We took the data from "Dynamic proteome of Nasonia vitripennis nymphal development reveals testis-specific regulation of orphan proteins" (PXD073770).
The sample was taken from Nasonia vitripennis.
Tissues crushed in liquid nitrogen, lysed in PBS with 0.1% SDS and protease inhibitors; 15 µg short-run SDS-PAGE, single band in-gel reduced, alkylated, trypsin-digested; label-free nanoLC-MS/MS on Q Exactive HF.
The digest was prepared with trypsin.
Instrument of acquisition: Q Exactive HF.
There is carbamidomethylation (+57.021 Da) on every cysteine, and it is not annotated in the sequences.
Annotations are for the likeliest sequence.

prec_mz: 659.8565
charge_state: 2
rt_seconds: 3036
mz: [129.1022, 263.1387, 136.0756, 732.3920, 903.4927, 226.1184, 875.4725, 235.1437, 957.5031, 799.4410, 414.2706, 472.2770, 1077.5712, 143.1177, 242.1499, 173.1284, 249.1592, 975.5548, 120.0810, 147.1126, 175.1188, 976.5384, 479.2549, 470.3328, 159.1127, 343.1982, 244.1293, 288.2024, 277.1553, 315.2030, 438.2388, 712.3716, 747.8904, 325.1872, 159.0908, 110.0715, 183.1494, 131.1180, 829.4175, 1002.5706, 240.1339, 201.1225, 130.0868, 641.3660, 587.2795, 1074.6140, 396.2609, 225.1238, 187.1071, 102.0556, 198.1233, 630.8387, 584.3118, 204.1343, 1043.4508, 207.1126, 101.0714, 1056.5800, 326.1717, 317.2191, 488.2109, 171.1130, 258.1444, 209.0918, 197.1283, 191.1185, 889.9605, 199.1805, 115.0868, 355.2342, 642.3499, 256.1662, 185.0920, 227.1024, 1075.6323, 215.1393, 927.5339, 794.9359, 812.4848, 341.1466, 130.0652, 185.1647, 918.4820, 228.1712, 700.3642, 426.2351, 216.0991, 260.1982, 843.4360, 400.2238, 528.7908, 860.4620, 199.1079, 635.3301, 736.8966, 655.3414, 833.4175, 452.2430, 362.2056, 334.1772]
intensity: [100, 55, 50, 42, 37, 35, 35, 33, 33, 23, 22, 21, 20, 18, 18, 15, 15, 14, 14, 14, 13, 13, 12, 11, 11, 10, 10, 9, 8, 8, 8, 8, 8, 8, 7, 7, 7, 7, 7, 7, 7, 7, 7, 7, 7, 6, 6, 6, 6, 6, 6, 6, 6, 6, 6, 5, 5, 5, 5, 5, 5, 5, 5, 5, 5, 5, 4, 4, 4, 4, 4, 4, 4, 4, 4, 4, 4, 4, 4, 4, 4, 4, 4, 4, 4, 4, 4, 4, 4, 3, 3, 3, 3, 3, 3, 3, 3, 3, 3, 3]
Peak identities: 101.0714 immonium Q, 102.0556 immonium E, 129.1022 y1-H2O, 130.0868 y1-NH3, 136.0756 immonium Y, 147.1126 y1, 235.1437 a2, 258.1444 y2-H2O, 263.1387 b2, 325.1872 internal-VPQ, 326.1717 internal-PVE, 362.2056 b3, 472.2770 y4, 479.2549 y8^2, 528.7908 y9^2, 732.3920 y6, 829.4175 b7-H2O, 957.5031 y8, 1056.5800 y9
Top candidate: VYVPQPYPVEK
Certainty: confident, 99%
Elemental formula: C64H95N13O17; Taxon: Nasonia vitripennis; Measured neutral mass: 1317.698 Da